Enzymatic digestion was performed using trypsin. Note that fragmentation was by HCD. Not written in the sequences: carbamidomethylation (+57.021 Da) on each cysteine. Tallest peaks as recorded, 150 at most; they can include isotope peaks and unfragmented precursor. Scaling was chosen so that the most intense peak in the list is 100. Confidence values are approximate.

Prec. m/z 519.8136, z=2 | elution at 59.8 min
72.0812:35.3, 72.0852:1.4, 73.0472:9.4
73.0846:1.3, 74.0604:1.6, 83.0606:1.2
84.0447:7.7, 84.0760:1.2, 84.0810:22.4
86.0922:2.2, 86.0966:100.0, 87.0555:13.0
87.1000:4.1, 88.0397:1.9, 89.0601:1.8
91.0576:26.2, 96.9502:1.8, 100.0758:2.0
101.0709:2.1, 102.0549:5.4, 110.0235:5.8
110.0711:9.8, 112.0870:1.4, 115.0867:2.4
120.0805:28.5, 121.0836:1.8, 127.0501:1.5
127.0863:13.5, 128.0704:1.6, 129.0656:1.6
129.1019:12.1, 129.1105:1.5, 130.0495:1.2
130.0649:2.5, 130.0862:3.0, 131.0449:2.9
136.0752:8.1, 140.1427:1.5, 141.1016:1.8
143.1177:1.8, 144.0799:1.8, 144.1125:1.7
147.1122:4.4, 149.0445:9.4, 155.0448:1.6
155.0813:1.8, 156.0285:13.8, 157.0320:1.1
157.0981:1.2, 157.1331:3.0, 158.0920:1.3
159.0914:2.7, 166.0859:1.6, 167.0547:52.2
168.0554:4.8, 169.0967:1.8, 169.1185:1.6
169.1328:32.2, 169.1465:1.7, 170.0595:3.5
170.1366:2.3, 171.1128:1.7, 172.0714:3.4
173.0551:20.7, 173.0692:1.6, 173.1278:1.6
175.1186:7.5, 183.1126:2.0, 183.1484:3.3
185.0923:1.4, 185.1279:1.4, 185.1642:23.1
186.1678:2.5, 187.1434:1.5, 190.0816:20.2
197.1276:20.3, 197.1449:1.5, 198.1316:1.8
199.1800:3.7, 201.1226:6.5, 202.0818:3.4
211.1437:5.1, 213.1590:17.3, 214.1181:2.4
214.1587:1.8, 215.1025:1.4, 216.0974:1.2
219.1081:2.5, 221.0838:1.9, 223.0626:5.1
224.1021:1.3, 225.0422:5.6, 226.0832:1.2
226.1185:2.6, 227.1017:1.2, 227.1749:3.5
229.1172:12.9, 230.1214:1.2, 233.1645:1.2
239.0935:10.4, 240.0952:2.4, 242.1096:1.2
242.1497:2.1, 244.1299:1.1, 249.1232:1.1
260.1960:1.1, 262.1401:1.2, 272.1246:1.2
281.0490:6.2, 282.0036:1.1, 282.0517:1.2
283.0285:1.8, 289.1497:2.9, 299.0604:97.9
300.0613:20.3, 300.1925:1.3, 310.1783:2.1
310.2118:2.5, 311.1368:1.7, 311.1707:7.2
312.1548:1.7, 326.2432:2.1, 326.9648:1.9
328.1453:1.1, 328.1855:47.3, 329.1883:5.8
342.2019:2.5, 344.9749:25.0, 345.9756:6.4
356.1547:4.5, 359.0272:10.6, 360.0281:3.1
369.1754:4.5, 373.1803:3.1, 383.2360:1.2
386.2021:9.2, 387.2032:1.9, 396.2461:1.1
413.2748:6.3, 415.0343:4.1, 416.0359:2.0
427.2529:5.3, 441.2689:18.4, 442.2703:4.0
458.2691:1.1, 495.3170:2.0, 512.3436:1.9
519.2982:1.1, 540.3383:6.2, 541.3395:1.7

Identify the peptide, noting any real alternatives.
LVDLVIPVNG - very high

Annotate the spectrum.
190.0816 = y2, 289.1497 = y3, 386.2021 = y4, 213.1590 = b2, 328.1855 = b3, 441.2689 = b4, 540.3383 = b5, 172.0714 = y2-H2O, 173.0551 = y2-NH3, 272.1246 = y3-NH3, 369.1754 = y4-NH3, 310.1783 = b3-H2O, 185.1642 = a2, 300.1925 = a3, 413.2748 = a4, 512.3436 = a5, 310.2118 = int VIP, 311.1707 = int PVN, 326.2432 = int LVI, 427.2529 = int VDLV, 72.0812 = imm(V), 86.0966 = imm(L/I), 87.0555 = imm(N), 88.0397 = imm(D), 73.0846 = imm(V) 13C, 87.1000 = imm(L/I) 13C, 186.1678 = a2 13C, 329.1883 = b3 13C, 387.2032 = y4 13C, 442.2703 = b4 13C, 541.3395 = b5 13C